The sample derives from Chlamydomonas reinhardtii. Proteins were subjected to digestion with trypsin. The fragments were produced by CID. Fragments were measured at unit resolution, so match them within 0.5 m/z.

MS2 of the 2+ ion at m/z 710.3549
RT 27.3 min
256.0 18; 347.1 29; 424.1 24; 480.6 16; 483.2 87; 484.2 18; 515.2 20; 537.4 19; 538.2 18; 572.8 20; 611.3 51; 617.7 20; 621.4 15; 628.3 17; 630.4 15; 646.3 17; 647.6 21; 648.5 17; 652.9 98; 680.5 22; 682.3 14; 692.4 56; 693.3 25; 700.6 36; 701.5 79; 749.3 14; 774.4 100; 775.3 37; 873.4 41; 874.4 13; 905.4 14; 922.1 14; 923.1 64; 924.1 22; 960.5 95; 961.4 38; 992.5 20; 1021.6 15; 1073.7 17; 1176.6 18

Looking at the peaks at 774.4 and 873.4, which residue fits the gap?
gap=99.0; residue=valine (V); residue mass=99.1

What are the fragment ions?
483.2: y4
611.3: y5 +K
774.4: y6 +Y
873.4: y7 +V
960.5: y8 +S
1073.7: y9 +L
537.4: y9^2
572.8: y10^2 +A
652.9: y11^2 +C(+57.02)
347.1: b3 +DC(+57.02)A
646.3: b6 +LSV
628.3: b6-H2O
701.5: p-H2O^2
484.2: y4 iso1
775.3: y6 iso1
874.4: y7 iso1
961.4: y8 iso1

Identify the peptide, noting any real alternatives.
{"DC(+57.02)ALSVYKPNPR": 0.99}